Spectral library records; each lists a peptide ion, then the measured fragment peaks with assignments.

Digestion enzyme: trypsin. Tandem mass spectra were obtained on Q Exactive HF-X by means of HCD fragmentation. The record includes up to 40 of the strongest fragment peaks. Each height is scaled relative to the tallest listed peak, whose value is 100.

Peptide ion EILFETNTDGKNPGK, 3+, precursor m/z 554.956
[
215.142 | 100 (a2)
120.083 | 64 (imm F)
724.361 | 53
654.324 | 53 (y12²⁺)
580.788 | 42 (y11²⁺)
301.191 | 39 (y3)
516.266 | 37 (y10²⁺)
233.168 | 34 (internal LF-CO)
197.131 | 34
136.077 | 33
243.137 | 29 (b2)
710.865 | 25 (y13²⁺)
546.277 | 25
571.783 | 24 (y11-H2O²⁺)
715.380 | 23 (y7)
129.104 | 23 (y1-H2O)
147.115 | 23 (y1)
277.121 | 22 (internal FE)
194.059 | 22
545.275 | 21
249.163 | 21
210.028 | 21
187.110 | 19 (y2-NH3)
249.126 | 18 (internal FE-CO)
600.355 | 17 (y6)
894.488 | 17
831.414 | 17
261.163 | 16 (internal LF)
1031.526 | 16 (y10)
816.433 | 15 (y8)
338.211 | 15 (b3-H2O)
187.146 | 13
199.183 | 13
415.239 | 13 (y4)
930.479 | 13 (y9)
216.101 | 12 (internal TN)
129.068 | 12
102.057 | 12 (a1)
130.088 | 11 (y1-NH3)
262.154 | 11
]
Estimated confidence: secure, 99%

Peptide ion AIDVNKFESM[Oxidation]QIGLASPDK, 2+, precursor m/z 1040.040
[
1008.539 | 100 (parent-CH4SO²⁺ iso1)
309.185 | 89
359.197 | 86 (y3)
1008.039 | 65 (parent-CH4SO²⁺)
446.230 | 58 (y4)
300.159 | 54 (b3)
687.376 | 41 (y7)
1031.522 | 34 (parent-NH3²⁺)
517.270 | 29 (y5)
1438.700 | 25 (y13)
1098.642 | 24
1203.553 | 23
120.082 | 22 (imm F)
243.148 | 21 (internal NK)
301.131 | 20
1294.599 | 20
788.435 | 19 (b7)
147.115 | 18 (y1)
1374.690 | 18 (b12-H2O)
1291.638 | 17 (y12)
371.235 | 17 (a4)
1293.623 | 16
300.924 | 16
999.527 | 15
948.482 | 15
399.228 | 14 (b4)
129.104 | 14 (y1-H2O)
1099.631 | 14
1031.016 | 14
840.929 | 14 (y15²⁺)
157.135 | 13 (a2)
1162.596 | 13 (y11)
783.903 | 13 (y14²⁺)
917.486 | 13 (b8)
226.122 | 13
1227.641 | 12 (y12-CH4SO)
890.463 | 12 (y16²⁺)
513.275 | 11 (b5)
115.613 | 11
947.970 | 11 (y17²⁺)
]
Estimated confidence: secure, 99%